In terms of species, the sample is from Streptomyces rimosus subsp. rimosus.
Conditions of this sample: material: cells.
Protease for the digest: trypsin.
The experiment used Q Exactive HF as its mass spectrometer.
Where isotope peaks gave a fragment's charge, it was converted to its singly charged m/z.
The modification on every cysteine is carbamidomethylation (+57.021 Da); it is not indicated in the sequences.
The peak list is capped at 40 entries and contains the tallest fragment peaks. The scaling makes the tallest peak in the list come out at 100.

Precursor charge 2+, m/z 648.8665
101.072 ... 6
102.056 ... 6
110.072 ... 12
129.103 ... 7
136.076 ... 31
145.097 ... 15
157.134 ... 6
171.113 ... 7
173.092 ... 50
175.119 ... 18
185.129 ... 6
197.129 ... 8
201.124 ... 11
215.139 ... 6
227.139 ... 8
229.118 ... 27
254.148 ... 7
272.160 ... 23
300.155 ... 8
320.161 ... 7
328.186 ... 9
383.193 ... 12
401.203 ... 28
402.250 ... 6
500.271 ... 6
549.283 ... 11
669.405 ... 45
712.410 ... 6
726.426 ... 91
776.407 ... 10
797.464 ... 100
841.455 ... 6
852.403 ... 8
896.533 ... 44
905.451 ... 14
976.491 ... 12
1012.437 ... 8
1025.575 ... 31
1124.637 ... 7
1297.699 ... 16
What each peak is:
175.119	y1 +R
402.250	y4 +GAV
669.405	y7 +PGL
726.426	y8 +G
797.464	y9 +A
896.533	y10 +V
1025.575	y11 +E
1124.637	y12 +V
173.092	b2 +TA
272.160	b3 +V
401.203	b4 +E
500.271	b5 +V
254.148	b3-H2O
383.193	b4-H2O
145.097	a2
171.113	AV internal
201.124	VE-CO internal
229.118	VE internal
300.155	AVE internal
328.186	VEV internal
102.056	immonium E
Interpretation: TAVEVAGPGLGAVR
How sure: confident
Modified residues: none
Chemical formula: C56H97N17O18
Intensity explained: 75%
Bonds covered: 8 of 13
From protein: Nicotinate phosphoribosyltransferase (pncB1, A0ABY3Z7S7)
Taxon: Streptomyces rimosus
Residues the ladder does not order: T1-A2, P8-L10, G11-V13